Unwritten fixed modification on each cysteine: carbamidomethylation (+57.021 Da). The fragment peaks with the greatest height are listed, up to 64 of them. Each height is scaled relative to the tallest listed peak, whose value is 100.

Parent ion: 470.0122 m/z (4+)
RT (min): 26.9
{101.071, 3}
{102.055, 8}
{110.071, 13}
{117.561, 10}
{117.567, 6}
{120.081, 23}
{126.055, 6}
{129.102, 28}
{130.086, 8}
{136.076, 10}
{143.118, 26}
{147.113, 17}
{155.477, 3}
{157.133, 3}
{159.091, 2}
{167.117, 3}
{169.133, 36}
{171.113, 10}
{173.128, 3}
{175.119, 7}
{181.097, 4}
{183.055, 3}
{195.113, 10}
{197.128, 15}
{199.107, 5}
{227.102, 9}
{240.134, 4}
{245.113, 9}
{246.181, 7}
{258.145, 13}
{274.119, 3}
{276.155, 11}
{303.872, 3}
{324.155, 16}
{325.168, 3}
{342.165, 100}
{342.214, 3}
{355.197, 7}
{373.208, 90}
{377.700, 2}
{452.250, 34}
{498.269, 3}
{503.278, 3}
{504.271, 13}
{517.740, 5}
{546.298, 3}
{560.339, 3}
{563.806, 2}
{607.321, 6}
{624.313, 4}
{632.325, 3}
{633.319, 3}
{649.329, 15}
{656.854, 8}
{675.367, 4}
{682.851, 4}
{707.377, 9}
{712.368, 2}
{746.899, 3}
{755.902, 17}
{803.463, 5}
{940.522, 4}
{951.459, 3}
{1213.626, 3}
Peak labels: y1 = 147.113; y2 = 246.181; y5 = 560.339; y6 = 675.367; y7 = 803.463; y8 = 940.522; y9(2+) = 563.806; y10 = 1213.626; y10(2+) = 607.321; y11(2+) = 656.854; y12(2+) = 707.377; y13(2+) = 755.902; y13(3+) = 504.271; y16(4+) = 452.250; b2 = 171.113; y1-H2O = 129.102; y1-NH3 = 130.086; y13-H2O(2+) = 746.899; a2 = 143.118; immonium E = 102.055; immonium H = 110.071; immonium W = 159.091
Best hit: AVPVPTVSWHKDGKEVK [0.99]
Theoretical neutral mass: 1876.0207 Da; Precursor error: -0.5 ppm; Share of listed intensity explained: 33%; Bonds covered: 13 of 16; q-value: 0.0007; Observed mass: 1876.020 Da

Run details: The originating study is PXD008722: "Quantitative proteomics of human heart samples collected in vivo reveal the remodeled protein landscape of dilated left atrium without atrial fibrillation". The sample was sourced from Homo sapiens. Sample details: material: right atrium biopsy; clinical group: mitral valve regurgitation; fraction: 2. The digesting enzyme was trypsin. These are HCD spectra acquired on Q Exactive.